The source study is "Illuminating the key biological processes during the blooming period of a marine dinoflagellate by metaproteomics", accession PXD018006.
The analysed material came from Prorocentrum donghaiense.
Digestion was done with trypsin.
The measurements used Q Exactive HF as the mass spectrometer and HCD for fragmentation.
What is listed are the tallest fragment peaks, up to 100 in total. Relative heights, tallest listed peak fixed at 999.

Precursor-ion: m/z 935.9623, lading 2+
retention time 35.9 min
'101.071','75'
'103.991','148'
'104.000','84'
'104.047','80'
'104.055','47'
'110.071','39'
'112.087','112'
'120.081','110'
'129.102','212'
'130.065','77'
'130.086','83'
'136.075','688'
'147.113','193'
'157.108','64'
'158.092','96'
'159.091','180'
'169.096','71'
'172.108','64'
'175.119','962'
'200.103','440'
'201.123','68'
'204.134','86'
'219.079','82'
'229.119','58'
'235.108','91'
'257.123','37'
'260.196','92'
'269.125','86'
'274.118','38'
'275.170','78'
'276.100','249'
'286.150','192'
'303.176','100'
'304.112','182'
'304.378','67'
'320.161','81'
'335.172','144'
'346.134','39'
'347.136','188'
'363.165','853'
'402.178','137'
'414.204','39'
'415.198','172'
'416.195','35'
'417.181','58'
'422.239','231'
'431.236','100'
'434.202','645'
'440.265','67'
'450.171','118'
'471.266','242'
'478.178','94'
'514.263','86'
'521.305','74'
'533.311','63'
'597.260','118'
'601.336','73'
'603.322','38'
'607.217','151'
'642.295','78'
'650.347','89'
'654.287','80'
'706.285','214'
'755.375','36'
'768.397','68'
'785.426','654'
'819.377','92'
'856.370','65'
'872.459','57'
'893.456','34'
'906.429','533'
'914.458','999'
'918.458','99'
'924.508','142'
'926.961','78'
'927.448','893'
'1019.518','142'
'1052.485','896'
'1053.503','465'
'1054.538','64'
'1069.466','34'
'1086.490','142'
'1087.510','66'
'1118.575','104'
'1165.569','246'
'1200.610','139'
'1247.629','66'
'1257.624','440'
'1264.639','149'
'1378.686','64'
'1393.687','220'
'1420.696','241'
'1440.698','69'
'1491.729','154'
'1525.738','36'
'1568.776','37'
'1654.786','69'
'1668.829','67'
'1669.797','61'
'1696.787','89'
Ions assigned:
- y1+ +R, 175.119
- y2+ +Q, 303.176
- y3+ +Q, 431.236
- y5+ +AV, 601.336
- y7+ +PS, 785.426
- y8++ +R, 471.266
- b2+ +[Carbamyl]-GV, 200.103
- b3+ +Y, 363.165
- b4+ +A, 434.202
- b5+ +Y, 597.260
- b6+ +G, 654.287
- b9+ +FER, 1086.490
- b13+, 1440.698
- b15+ +QQ, 1696.787
- y1-H2O+, 157.108
- y1-NH3+, 158.092
- y2-NH3+, 286.150
- y3-NH3+, 414.204
- y7-NH3+, 768.397
- y8-NH3+, 924.508
- y10-NH3+, 1200.610
- y11-NH3+, 1257.624
- y12-NH3+, 1420.696
- y13-NH3+, 1491.729
- y14-NH3+, 1654.786
- b4-H2O+, 416.195
- b9-NH3+, 1069.466
- a2+, 172.108
- a3+, 335.172
- p-H2O++, 926.961
- p-NH3++, 927.448
- int. YA, 235.108
- int. QQ, 257.123
- imm Q, 101.071
- imm R-NH3, 112.087
- imm F, 120.081
- imm Y, 136.075
ID: [Carbamyl]-GVYAYGFERPSAVQQR
Certainty: 90%
Alternatives: none
Formula: C83H123N25O25; Monoisotopic mass: 1869.9122 Da; Precursor mass error: -1.1 ppm; Intensity explained: 49%